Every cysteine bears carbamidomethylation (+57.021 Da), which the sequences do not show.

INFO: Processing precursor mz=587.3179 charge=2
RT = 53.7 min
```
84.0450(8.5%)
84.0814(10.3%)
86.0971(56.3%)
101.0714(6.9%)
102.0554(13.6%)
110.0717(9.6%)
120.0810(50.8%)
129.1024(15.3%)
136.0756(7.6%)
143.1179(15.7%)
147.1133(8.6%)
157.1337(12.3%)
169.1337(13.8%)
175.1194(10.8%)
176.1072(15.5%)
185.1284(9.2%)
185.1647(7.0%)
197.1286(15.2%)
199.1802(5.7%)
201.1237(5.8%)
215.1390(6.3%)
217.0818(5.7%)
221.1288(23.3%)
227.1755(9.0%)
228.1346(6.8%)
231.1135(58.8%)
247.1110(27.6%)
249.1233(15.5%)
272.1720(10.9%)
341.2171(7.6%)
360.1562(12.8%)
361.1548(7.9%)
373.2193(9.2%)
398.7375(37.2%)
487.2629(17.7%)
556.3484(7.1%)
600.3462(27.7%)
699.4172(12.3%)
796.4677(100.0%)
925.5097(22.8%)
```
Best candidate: FTEPVLNTPR 99%
Modified residues: none | Calculated monoisotopic mass: 1172.6190 Da | Intensity explained: 72% | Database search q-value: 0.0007 | Measured neutral mass: 1172.621 Da | Order not shown by the fragments: F1-T2
Fragment ions: 84.0450: E-H2O immonium; 86.0971: L/I immonium; 102.0554: E immonium; 120.0810: F immonium; 169.1337: PV-CO internal; 175.1194: y1; 197.1286: PV internal; 221.1288: a2; 228.1346: LN internal; 231.1135: b2-H2O; 249.1233: b2; 272.1720: y2; 360.1562: b3-H2O; 373.2193: y3; 398.7375: y7^2; 487.2629: y4; 600.3462: y5; 699.4172: y6; 796.4677: y7; 925.5097: y8

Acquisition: Derived from Methylocystis hydrogenophila. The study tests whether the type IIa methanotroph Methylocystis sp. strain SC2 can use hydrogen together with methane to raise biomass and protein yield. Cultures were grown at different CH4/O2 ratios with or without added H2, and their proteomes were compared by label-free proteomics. The sample: strain: SC2; material: cells. Proteolysis was carried out with trypsin. Instrument of acquisition: Q Exactive.